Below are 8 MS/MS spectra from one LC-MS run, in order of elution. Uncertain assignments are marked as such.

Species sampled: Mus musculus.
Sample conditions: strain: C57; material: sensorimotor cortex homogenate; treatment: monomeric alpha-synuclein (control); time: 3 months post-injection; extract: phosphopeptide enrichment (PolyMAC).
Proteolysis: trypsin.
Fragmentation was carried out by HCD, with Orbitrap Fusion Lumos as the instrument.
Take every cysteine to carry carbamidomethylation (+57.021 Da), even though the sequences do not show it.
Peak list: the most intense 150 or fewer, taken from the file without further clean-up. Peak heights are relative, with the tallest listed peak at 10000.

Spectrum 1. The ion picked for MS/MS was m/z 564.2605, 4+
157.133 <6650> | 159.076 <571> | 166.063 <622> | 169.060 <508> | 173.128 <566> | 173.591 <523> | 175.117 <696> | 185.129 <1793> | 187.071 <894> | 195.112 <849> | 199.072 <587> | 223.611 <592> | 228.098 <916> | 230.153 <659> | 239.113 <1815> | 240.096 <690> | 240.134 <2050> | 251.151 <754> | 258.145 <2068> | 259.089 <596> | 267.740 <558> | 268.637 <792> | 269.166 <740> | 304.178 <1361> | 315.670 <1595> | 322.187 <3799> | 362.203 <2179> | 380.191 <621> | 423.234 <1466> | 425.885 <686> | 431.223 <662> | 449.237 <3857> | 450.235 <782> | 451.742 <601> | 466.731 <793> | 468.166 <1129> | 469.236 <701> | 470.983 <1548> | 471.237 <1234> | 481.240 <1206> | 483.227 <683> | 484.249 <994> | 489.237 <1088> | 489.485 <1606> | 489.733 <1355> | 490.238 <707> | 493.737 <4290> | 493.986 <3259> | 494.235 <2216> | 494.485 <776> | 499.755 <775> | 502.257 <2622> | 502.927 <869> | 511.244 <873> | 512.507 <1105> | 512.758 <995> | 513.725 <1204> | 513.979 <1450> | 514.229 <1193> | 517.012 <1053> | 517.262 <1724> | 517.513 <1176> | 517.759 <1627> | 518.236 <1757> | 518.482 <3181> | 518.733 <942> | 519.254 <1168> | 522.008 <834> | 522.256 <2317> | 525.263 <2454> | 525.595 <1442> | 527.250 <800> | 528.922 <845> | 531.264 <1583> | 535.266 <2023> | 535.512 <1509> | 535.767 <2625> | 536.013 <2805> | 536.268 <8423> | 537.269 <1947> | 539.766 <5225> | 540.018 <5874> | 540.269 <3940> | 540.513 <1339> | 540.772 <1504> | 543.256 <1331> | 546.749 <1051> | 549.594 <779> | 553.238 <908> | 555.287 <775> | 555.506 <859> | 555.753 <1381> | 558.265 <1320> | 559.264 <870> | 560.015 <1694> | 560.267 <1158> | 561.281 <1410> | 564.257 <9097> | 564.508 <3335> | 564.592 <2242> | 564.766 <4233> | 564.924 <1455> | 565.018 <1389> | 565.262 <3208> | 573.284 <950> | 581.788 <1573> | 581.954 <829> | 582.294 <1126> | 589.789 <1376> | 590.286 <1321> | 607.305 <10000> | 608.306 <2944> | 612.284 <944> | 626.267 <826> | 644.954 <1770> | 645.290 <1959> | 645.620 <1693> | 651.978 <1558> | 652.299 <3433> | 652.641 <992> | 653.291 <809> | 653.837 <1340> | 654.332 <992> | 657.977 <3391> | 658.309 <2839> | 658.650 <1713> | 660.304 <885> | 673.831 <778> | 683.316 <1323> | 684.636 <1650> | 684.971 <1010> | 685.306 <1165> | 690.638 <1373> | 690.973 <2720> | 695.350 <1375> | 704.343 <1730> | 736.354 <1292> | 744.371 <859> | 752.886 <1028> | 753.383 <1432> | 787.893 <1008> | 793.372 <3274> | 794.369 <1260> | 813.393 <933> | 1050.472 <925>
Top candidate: ALHTCS(ph)PTKKEQGEASSSQK [very likely, 95%]
Precursor mass error: +1.4 ppm
Cleavages seen: 13 of 19
Protein's organism: Mus musculus
Matched peaks:
  157.133 a2
  185.129 b2
  258.145 y2-NH3
  268.637 y5(2+)
  304.178 b3-H2O
  322.187 b3
  362.203 y3
  423.234 b4
  431.223 y4-H2O
  449.237 y4
  502.257 y14(3+)
  536.268 y5
  537.269 y5+i
  539.766 prec-H3PO4(4+)
  540.018 prec-H3PO4(4+)+i
  540.269 prec-H3PO4(4+)+2i
  564.257 prec(4+)
  564.508 prec(4+)+i
  589.789 y11(2+)
  590.286 y11(2+)+i
  607.305 y6
  608.306 y6+i
  644.954 y17(3+)
  645.290 y17(3+)+i
  645.620 y17(3+)+2i
  653.837 y12(2+)
  690.638 y18(3+)
  690.973 y18(3+)+i
  695.350 y13-H2O(2+)
  736.354 y7
  744.371 y14-NH3(2+)
  752.886 y14(2+)
  753.383 y14(2+)+i
  793.372 y8
  794.369 y8+i
  1050.472 y10

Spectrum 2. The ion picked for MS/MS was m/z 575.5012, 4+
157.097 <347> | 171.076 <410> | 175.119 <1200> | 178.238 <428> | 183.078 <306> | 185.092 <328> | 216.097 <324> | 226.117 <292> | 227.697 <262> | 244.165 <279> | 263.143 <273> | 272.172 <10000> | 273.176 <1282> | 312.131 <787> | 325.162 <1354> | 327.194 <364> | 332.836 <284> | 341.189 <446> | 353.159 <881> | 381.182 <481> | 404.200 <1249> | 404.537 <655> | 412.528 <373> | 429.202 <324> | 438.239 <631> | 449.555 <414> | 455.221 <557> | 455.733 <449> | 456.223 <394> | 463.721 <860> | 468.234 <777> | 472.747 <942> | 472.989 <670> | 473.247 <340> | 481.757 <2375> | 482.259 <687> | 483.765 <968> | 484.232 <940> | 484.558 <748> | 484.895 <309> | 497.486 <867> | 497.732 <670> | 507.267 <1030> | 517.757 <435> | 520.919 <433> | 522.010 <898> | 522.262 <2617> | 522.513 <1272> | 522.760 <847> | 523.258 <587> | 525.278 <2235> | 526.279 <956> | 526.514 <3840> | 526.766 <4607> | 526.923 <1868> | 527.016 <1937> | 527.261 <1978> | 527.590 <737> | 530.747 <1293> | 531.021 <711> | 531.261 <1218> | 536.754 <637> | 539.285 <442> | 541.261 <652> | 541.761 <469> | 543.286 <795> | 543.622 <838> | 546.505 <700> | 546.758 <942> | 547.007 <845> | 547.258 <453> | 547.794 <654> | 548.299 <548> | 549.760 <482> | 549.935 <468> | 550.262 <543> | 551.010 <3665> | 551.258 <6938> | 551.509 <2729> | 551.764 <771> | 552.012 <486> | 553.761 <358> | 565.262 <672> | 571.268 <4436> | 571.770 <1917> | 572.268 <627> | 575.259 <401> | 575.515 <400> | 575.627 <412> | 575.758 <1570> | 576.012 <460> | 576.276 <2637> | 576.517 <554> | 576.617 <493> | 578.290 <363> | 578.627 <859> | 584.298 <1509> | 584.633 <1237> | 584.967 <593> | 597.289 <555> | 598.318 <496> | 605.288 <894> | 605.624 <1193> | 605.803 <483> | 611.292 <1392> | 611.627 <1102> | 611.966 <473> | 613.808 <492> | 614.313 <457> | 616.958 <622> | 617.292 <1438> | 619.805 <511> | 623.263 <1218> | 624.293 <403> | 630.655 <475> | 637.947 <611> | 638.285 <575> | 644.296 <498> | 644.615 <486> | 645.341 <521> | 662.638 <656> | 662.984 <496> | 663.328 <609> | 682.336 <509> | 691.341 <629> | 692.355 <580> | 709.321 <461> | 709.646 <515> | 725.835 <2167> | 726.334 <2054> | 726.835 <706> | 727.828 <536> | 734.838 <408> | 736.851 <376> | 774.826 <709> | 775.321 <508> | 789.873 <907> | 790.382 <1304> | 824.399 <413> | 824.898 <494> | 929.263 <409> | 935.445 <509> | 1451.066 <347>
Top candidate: SGAHGGRPGSAHS(ph)PPDKPSS(ph)PR [very likely, 85%] or something unlisted [long shot, 15%]
Precursor mass error: +2.8 ppm
Cleavages seen: 9 of 21
Protein's organism: Mus musculus
Matched peaks:
  175.119 y1
  216.097 b3
  263.143 y5-H3PO4(2+)
  272.172 y2
  273.176 y2+i
  312.131 y5(2+)
  325.162 a4
  327.194 y6-H3PO4(2+)
  341.189 y3-H3PO4
  353.159 b4
  468.234 b11(2+)
  481.757 y9-H3PO4(2+)
  482.259 y9-H3PO4(2+)+i
  525.278 y5-H3PO4
  526.279 y5-H3PO4+i
  530.747 y9(2+)
  536.754 b12(2+)
  551.010 prec-H3PO4(4+)
  551.258 prec-H3PO4(4+)+i
  551.509 prec-H3PO4(4+)+2i
  551.764 prec-H3PO4(4+)+3i
  565.262 y10-H3PO4(2+)
  571.268 b13-H3PO4(2+)
  571.770 b13-H3PO4(2+)+i
  572.268 b13-H3PO4(2+)+2i
  605.288 b7-H2O
  619.805 b14-H3PO4(2+)
  623.263 y5
  725.835 b16-H3PO4(2+)
  726.334 b16-H3PO4(2+)+i
  726.835 b16-H3PO4(2+)+2i
  774.826 b16(2+)
  775.321 b16(2+)+i
  789.873 b17-H3PO4(2+)
  790.382 b17-H3PO4(2+)+i
  935.445 b11

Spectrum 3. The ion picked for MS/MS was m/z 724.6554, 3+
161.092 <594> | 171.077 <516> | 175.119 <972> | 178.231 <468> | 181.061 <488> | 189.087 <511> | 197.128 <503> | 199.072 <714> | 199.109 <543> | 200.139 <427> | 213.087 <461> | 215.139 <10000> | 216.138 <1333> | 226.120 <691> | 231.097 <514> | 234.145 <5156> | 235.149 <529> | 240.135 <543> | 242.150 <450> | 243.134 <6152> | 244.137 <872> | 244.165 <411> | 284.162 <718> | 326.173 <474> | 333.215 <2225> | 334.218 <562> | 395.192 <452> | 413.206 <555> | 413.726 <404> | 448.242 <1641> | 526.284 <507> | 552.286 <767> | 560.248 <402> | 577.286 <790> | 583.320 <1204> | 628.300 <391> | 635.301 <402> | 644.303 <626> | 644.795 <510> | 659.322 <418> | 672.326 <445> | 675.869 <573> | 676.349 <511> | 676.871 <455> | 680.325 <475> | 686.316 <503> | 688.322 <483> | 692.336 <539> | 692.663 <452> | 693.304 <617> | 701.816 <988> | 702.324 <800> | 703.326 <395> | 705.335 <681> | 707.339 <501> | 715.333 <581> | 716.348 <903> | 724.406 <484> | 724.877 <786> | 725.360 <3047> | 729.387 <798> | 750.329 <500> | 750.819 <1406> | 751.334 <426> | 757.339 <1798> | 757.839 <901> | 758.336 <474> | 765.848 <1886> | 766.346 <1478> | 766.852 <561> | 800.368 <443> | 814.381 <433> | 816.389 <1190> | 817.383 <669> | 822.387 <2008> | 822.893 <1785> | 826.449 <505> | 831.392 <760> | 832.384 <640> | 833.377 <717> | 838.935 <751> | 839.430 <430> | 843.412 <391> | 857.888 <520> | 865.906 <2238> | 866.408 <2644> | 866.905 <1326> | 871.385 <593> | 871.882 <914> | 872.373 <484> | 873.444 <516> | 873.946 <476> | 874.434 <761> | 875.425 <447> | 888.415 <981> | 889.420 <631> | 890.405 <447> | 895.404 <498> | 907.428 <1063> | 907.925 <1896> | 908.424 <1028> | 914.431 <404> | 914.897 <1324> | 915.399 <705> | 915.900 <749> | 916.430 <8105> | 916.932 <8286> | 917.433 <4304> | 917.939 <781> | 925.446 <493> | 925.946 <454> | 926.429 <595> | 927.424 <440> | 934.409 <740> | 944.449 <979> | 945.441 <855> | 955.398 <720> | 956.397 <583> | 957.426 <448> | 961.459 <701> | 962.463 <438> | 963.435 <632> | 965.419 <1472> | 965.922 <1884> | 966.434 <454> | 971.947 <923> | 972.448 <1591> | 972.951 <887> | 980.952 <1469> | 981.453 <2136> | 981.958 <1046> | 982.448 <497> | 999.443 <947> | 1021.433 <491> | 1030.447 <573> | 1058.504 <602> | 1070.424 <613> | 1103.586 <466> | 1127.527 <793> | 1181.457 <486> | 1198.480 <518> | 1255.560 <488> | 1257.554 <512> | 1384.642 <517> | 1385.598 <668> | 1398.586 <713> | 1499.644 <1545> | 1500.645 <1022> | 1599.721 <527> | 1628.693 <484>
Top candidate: LETSLQDRDQGGS(ph)QEDVSK [near certain, 99%]
Precursor mass error: +3.0 ppm
Cleavages seen: 11 of 18
Protein's organism: Mus musculus
Matched peaks:
  161.092 internal TS-CO
  171.077 internal TS-H2O
  189.087 internal TS
  213.087 internal ET-H2O
  215.139 a2
  216.138 y2-H2O
  231.097 internal ET
  234.145 y2
  235.149 y2+i
  242.150 internal LQ
  243.134 b2
  244.137 b2+i
  326.173 b3-H2O
  333.215 y3
  334.218 y3+i
  413.206 b4-H2O
  448.242 y4
  526.284 b5-H2O
  560.248 y5-NH3
  577.286 y5
  644.303 y12-H3PO4(2+)
  688.322 y6-NH3
  693.304 y12(2+)
  701.816 y13-H3PO4(2+)
  702.324 y13-H3PO4(2+)+i
  705.335 y6
  750.819 y13(2+)
  765.848 y14-H3PO4(2+)
  766.346 y14-H3PO4(2+)+i
  766.852 y14-H3PO4(2+)+2i
  822.387 y15-H3PO4(2+)
  822.893 y15-H3PO4(2+)+i
  831.392 y8-H3PO4
  865.906 y16-H3PO4(2+)
  866.408 y16-H3PO4(2+)+i
  866.905 y16-H3PO4(2+)+2i
  871.385 y15(2+)
  871.882 y15(2+)+i
  888.415 y9-H3PO4
  889.420 y9-H3PO4+i
  914.897 y16(2+)
  915.399 y16(2+)+i
  915.900 y16(2+)+2i
  916.430 y17-H3PO4(2+)
  916.932 y17-H3PO4(2+)+i
  917.433 y17-H3PO4(2+)+2i
  917.939 y17-H3PO4(2+)+3i
  965.419 y17(2+)
  965.922 y17(2+)+i
  980.952 y18-H3PO4(2+)
  981.453 y18-H3PO4(2+)+i
  981.958 y18-H3PO4(2+)+2i
  1021.433 y18-NH3(2+)
  1058.504 b9
  1385.598 y12

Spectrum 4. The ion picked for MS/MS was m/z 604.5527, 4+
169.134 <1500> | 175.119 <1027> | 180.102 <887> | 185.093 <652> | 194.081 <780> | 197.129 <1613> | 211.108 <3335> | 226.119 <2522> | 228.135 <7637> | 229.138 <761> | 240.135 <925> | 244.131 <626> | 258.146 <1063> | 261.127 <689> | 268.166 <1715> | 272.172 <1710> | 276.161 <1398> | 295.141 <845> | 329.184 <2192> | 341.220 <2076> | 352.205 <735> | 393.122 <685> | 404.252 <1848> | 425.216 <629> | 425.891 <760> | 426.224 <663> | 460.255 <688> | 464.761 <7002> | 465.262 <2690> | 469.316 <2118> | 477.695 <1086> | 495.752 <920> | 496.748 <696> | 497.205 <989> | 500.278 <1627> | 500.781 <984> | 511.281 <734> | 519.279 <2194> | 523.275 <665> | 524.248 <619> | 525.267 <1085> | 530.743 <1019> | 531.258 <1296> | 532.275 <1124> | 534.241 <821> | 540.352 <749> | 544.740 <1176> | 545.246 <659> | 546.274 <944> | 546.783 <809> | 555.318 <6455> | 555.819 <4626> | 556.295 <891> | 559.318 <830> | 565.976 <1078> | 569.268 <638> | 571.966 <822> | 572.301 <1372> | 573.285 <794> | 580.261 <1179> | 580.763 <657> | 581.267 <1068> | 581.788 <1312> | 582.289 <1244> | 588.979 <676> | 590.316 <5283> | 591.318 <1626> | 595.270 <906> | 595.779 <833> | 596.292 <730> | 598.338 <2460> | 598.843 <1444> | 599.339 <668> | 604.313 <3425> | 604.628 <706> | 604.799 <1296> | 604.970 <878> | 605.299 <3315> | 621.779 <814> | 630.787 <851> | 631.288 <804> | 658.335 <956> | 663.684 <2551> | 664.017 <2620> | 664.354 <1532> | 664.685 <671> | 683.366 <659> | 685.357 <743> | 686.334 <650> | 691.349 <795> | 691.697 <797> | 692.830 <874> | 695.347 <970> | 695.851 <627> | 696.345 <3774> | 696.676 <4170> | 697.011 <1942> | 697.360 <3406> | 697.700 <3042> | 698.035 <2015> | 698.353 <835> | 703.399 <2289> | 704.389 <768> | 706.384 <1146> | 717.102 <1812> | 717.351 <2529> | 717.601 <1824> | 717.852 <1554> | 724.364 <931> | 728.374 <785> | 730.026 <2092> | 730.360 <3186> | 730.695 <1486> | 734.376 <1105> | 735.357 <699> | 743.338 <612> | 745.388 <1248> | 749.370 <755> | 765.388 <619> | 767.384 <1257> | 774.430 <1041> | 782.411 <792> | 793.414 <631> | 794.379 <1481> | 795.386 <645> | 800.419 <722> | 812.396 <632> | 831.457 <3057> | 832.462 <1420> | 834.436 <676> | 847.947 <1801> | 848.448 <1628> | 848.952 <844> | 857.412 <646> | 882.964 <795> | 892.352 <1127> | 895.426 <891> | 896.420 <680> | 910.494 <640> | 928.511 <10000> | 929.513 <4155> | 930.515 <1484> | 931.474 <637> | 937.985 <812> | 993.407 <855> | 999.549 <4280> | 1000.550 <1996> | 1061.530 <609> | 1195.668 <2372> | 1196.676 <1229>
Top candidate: VQTPQS(ph)PHQHPVAPGAIADKEK [very likely, 95%]
Precursor mass error: +3.0 ppm
Cleavages seen: 12 of 21
Protein's organism: Mus musculus
Matched peaks:
  169.134 internal PV-CO
  197.129 internal PV
  211.108 b2-NH3
  226.119 internal PQ
  228.135 b2
  229.138 b2+i
  244.131 internal DK
  258.146 y2-H2O
  268.166 internal PVA
  329.184 b3
  352.205 y6(2+)
  404.252 y3
  464.761 y9(2+)
  465.262 y9(2+)+i
  500.278 y10(2+)
  500.781 y10(2+)+i
  519.279 y4
  525.267 internal PGAIAD
  572.301 y5-H2O
  573.285 y5-NH3
  590.316 y5
  591.318 y5+i
  598.338 y12(2+)
  598.843 y12(2+)+i
  599.339 y12(2+)+2i
  696.345 y19(3+)
  696.676 y19(3+)+i
  697.011 y19(3+)+2i
  703.399 y6
  730.026 y20(3+)
  730.360 y20(3+)+i
  730.695 y20(3+)+2i
  774.430 y7
  831.457 y8
  832.462 y8+i
  847.947 y16(2+)
  848.448 y16(2+)+i
  848.952 y16(2+)+2i
  910.494 y9-H2O
  928.511 y9
  929.513 y9+i
  930.515 y9+2i
  999.549 y10
  1000.550 y10+i
  1061.530 b20-H2O(2+)
  1195.668 y12
  1196.676 y12+i

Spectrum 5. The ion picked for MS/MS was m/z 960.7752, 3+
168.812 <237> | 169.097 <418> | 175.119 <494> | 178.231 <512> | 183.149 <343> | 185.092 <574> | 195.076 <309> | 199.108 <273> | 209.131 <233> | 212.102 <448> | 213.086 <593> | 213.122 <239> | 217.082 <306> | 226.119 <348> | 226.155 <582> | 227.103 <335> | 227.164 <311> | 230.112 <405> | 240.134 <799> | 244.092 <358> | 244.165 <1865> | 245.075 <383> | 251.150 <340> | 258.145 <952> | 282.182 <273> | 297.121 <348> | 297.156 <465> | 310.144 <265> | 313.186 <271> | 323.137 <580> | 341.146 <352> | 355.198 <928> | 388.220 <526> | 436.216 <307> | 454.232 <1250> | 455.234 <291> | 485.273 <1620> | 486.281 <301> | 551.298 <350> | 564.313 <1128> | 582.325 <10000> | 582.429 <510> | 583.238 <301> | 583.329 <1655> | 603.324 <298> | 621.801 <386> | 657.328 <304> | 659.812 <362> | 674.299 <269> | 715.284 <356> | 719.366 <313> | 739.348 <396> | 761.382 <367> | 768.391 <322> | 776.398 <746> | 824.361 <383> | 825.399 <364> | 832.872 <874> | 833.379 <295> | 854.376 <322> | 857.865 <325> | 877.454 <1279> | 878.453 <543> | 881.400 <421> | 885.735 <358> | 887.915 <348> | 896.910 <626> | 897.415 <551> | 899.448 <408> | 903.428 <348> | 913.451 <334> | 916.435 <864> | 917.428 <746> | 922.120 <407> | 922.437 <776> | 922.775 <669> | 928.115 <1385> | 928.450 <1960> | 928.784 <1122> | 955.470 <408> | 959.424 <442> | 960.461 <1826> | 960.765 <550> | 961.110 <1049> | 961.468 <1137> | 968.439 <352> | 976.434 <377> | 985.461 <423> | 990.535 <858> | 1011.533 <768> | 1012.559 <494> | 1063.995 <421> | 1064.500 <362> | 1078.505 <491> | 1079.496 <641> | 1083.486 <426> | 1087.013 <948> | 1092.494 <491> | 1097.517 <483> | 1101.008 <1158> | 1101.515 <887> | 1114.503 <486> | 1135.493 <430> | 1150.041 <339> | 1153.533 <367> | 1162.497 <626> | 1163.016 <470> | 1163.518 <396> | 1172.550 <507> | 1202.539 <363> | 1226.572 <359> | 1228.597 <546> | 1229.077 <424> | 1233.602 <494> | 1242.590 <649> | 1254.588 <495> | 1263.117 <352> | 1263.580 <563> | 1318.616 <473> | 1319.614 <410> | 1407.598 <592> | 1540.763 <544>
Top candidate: KES(ph)LSESRDLDGSYDQLTGHPPGPSK [likely, 75%] or KESLS(ph)ESRDLDGSYDQLTGHPPGPSK [long shot, 15%] or KESLSES(ph)RDLDGSYDQLTGHPPGPSK [long shot, 5%]
Protein's organism: Mus musculus
Matched peaks for the leading candidate:
  185.092 internal PS
  217.082 internal SE
  240.134 b2-H2O
  244.092 internal DQ
  258.145 b2
  313.186 y3-H2O
  388.220 y4
  436.216 internal PPGPS
  485.273 y5
  486.281 y5+i
  551.298 y11-NH3(2+)
  564.313 y6-H2O
  582.325 y6
  583.329 y6+i
  621.801 b11-H3PO4(2+)
  776.398 y8
  824.361 b14(2+)
  832.872 b15-H3PO4(2+)
  833.379 b15-H3PO4(2+)+i
  877.454 y9
  878.453 y9+i
  896.910 b16-H3PO4(2+)
  897.415 b16-H3PO4(2+)+i
  899.448 b8-H3PO4
  928.115 prec-H3PO4(3+)
  928.450 prec-H3PO4(3+)+i
  928.784 prec-H3PO4(3+)+2i
  990.535 y10
  1063.995 y20(2+)
  1064.500 y20(2+)+i
  1101.008 b20-H3PO4(2+)
  1101.515 b20-H3PO4(2+)+i
  1226.572 b23-H3PO4(2+)
  1228.597 y23(2+)
  1233.602 y12
  1242.590 b11-H3PO4
  1263.117 y24-H3PO4(2+)
  1318.616 b25-H3PO4(2+)
  1540.763 y15

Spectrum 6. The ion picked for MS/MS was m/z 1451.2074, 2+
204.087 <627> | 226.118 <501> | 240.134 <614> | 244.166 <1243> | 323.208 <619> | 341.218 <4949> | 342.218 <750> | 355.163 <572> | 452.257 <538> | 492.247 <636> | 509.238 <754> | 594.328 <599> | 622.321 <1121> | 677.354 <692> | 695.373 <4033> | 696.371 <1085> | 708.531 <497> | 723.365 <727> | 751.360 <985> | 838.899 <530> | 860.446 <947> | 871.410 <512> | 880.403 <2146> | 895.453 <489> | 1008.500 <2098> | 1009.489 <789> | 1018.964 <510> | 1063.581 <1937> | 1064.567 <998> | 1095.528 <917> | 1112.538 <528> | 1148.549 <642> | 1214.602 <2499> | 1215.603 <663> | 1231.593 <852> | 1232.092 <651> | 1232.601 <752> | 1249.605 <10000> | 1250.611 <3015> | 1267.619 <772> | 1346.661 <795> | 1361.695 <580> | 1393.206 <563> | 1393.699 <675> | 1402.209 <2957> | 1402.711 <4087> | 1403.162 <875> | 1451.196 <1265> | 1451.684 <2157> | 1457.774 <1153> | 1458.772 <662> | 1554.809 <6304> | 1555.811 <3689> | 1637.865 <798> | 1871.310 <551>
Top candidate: HLEELEEKSAT(ph)PPPAEPASLPQEPPK [very likely, 95%]
Precursor mass error: +5.4 ppm
Cleavages seen: 12 of 25
Protein's organism: Mus musculus
Matched peaks:
  226.118 internal PQ
  244.166 y2
  323.208 y3-H2O
  341.218 y3
  355.163 internal PQE
  452.257 y4-H2O
  492.247 internal PPPAE
  509.238 b4
  594.328 a5
  622.321 b5
  677.354 y6-H2O
  695.373 y6
  696.371 y6+i
  723.365 a6
  751.360 b6
  880.403 b7
  1008.500 b8
  1063.581 y10
  1095.528 b9
  1148.549 b10-H2O
  1249.605 b11-H3PO4
  1250.611 b11-H3PO4+i
  1346.661 b12-H3PO4
  1402.209 prec-H3PO4(2+)
  1402.711 prec-H3PO4(2+)+i
  1451.196 prec(2+)
  1457.774 y14
  1458.772 y14+i
  1554.809 y15
  1555.811 y15+i
  1637.865 y16-H3PO4

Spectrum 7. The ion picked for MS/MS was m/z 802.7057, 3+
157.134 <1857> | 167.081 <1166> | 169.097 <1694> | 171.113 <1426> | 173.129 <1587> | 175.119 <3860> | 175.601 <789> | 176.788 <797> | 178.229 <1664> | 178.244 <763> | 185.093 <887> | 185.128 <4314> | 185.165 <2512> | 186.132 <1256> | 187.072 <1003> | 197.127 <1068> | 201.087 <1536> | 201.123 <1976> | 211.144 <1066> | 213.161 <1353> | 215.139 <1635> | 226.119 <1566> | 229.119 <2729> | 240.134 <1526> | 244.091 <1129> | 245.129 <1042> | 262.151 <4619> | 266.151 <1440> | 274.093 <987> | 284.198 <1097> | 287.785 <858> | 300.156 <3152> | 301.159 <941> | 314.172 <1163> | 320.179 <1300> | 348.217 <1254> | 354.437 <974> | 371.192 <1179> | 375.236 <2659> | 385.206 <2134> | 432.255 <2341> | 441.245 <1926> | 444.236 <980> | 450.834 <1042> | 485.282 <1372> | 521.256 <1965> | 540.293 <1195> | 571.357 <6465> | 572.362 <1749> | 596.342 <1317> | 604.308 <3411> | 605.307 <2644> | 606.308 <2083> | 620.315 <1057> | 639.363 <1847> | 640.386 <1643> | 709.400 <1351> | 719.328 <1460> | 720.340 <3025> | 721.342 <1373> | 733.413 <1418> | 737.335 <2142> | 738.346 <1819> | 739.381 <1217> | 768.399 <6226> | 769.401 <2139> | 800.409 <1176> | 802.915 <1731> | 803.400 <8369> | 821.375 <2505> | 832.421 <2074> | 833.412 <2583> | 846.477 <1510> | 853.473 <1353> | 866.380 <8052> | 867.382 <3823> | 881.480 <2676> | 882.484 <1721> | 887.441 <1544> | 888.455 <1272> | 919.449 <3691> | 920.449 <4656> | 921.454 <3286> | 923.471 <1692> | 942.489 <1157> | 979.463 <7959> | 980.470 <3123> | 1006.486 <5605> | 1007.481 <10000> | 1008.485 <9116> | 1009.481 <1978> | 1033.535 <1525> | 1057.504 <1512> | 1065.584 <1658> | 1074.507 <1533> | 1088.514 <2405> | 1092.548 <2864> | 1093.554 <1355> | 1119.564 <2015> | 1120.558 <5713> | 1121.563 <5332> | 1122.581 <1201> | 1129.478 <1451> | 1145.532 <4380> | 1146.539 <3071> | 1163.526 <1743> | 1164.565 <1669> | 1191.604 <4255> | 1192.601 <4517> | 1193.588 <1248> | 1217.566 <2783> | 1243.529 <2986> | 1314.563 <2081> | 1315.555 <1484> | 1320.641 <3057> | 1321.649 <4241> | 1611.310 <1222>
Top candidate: GRSGS(ph)IVELLAGGGSSCS(ph)PVLSR [likely, 70%] or GRS(ph)GSIVELLAGGGSSCS(ph)PVLSR [long shot, 25%]
Protein's organism: Mus musculus
Matched peaks for the leading candidate:
  175.119 y1
  245.129 y2-NH3
  262.151 y2
  320.179 b7-H3PO4(2+)
  375.236 y3
  441.245 b9-H3PO4(2+)
  540.293 b6-H3PO4
  571.357 y5
  572.362 y5+i
  639.363 b7-H3PO4
  640.386 y6-H3PO4
  719.328 b7-H2O
  720.340 y6-H2O
  721.342 y6-H2O+i
  737.335 b7
  768.399 b8-H3PO4
  769.401 b8-H3PO4+i
  800.409 y7-H3PO4
  866.380 b8
  867.382 b8+i
  881.480 b9-H3PO4
  882.484 b9-H3PO4+i
  887.441 y8-H3PO4
  979.463 b9
  980.470 b9+i
  1088.514 y11-H3PO4
  1092.548 b10
  1093.554 b10+i
  1129.478 y10
  1145.532 y12-H3PO4
  1146.539 y12-H3PO4+i
  1243.529 y12
  1314.563 y13
  1315.555 y13+i
Apparently also in the isolation window: LAVEALSSLDGDLSGR [z=2] - b2 185.128, b3 284.198, y4 432.255, y6 604.308, y8 832.421, y9 919.449, y10 1006.486, y11 1119.564

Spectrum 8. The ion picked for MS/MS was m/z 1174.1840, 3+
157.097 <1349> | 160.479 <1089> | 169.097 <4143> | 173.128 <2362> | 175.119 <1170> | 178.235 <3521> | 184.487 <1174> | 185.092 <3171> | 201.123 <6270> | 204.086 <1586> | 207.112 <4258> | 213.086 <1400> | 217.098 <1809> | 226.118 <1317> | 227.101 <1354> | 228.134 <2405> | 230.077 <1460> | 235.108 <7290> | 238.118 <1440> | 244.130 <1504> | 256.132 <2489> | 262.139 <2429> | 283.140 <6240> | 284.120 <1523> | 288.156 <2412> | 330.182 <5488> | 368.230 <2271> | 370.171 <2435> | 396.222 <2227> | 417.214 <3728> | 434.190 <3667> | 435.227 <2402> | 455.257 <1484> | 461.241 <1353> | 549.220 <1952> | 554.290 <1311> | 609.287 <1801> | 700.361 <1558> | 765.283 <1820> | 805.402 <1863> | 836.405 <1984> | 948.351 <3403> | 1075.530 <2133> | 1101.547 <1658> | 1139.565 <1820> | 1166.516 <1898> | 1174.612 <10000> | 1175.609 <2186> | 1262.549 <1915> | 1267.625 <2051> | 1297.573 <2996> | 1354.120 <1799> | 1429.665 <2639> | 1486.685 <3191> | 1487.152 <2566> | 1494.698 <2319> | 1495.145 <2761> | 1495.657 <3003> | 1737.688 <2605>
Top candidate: FSISPANIASFSLTHLTDSDIEQGGS(ph)SEDGDKD [likely, 70%] or FSISPANIASFSLTHLTDSDIEQGGSS(ph)EDGDKD [long shot, 20%] or something unlisted [long shot, 10%]
Protein's organism: Mus musculus
Matched peaks for the leading candidate:
  207.112 a2
  217.098 b2-H2O
  235.108 b2
  238.118 internal SPA-H2O
  244.130 y2-H2O
  256.132 internal SPA
  262.139 y2
  283.140 internal PAN
  288.156 internal SIS
  330.182 b3-H2O
  417.214 b4-H2O
  434.190 y4
  435.227 b4
  549.220 y5
  765.283 y7
  948.351 y10-H3PO4
  1486.685 b28(2+)
  1494.698 y29-H3PO4(2+)
  1495.145 y28(2+)
  1495.657 y28(2+)+i